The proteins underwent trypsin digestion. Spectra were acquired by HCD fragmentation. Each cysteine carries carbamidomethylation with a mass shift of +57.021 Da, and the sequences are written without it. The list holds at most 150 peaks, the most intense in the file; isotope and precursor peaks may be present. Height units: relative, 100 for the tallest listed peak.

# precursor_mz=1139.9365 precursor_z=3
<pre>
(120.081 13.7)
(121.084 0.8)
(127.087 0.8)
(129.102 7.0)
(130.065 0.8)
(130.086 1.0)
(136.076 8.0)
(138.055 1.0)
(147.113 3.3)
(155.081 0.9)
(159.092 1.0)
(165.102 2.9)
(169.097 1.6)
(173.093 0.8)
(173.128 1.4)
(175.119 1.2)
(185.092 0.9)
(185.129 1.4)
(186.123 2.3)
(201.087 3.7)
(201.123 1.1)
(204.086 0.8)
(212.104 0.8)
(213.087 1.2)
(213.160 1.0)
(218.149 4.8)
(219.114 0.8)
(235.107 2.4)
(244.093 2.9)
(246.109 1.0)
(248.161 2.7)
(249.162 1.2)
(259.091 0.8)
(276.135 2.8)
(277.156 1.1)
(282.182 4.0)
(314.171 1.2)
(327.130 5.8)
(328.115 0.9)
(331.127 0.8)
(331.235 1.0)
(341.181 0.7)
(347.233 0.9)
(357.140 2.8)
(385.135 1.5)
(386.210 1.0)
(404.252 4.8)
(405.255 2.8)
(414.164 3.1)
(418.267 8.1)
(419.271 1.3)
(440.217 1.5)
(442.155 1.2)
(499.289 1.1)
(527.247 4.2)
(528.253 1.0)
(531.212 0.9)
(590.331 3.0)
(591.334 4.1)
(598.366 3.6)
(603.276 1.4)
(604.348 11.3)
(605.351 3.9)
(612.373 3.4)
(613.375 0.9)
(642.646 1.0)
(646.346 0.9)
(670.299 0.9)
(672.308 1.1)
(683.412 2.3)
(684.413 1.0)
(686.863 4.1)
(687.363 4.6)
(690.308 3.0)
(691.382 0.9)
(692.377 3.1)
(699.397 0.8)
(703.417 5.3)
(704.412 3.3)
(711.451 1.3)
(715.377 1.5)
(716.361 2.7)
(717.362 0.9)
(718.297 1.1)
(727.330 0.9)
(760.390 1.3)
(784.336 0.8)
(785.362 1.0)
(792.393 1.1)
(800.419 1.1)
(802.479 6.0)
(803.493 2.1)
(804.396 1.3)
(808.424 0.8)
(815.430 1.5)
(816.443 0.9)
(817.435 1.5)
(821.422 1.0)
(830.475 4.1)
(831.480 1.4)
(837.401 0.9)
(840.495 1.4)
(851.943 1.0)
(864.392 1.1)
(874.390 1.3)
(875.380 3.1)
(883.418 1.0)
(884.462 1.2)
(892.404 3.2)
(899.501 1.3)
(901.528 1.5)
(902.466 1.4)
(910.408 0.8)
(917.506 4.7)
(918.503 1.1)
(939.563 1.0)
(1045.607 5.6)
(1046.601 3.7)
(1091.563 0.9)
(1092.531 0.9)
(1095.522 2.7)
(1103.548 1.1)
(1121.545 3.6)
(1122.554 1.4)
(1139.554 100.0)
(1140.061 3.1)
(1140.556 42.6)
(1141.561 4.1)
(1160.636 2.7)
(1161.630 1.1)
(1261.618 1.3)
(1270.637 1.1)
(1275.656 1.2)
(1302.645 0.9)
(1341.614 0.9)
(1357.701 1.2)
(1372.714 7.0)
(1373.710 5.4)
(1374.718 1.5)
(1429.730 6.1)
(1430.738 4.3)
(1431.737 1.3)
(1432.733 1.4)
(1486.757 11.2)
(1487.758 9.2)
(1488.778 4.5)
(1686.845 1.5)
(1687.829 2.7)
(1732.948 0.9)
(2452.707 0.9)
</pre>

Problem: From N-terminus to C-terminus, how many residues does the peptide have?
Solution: Length: 33 residues.

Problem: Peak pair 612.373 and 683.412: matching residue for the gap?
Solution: The observed gap, 71.039, agrees with the residue mass of alanine (A), 71.037.

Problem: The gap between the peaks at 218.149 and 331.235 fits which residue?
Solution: Gap 113.086: leucine or isoleucine (L/I), residue mass 113.084.

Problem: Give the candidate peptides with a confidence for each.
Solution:
1) GKIEALAFSPNDLYLVSLGGPDDGSVVVWSIAK, secure, 99%

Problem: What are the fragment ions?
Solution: {"120.081": "Imm-F", "121.084": "Imm-F isotope", "127.087": "int(GP-CO)", "129.102": "y1-H2O", "130.086": "y1-NH3", "136.076": "Imm-Y", "147.113": "y1", "155.081": "int(GP)", "159.092": "Imm-W", "169.097": "b2-NH3", "173.093": "int(EA-CO)", "185.092": "int(SP)", "185.129": "int(AL)", "186.123": "b2", "201.087": "int(EA)", "201.123": "y2-NH3", "212.104": "int(PN)", "213.087": "int(PD)", "213.160": "int(LV)", "218.149": "y2", "219.114": "int(AF)", "235.107": "int(FS)", "249.162": "int(LY-CO)", "277.156": "int(LY)", "282.182": "b3-NH3", "314.171": "int(IEA)", "327.130": "int(PND)", "328.115": "int(PDD)", "331.235": "y3", "385.135": "int(GPDD)", "414.164": "int(SPND)", "418.267": "y4", "419.271": "y4 isotope", "440.217": "int(PNDL)", "499.289": "b5", "603.276": "int(PNDLY)", "604.348": "y5", "605.351": "y5 isotope", "612.373": "b6", "613.375": "b6 isotope", "683.412": "b7", "684.413": "b7 isotope", "686.863": "y13^2+", "687.363": "y13^2+ isotope", "703.417": "y6", "715.377": "y14^2+", "716.361": "int(PNDLYL)", "717.362": "int(PNDLYL) isotope", "760.390": "b14^2+", "800.419": "y16^2+", "802.479": "y7", "808.424": "b15-NH3^2+", "830.475": "b8", "831.480": "b8 isotope", "884.462": "y18-H2O^2+", "899.501": "b9-H2O", "917.506": "b9", "918.503": "b9 isotope", "1045.607": "y10", "1160.636": "y11", "1161.630": "y11 isotope", "1275.656": "y12", "1372.714": "y13", "1373.710": "y13 isotope", "1374.718": "y13 2nd isotope", "1429.730": "y14", "1430.738": "y14 isotope", "1431.737": "y14 2nd isotope", "1432.733": "y14 3rd isotope", "1486.757": "y15", "1487.758": "y15 isotope", "1686.845": "y17"}

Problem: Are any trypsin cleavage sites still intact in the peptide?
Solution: Total missed: 1 (after K2).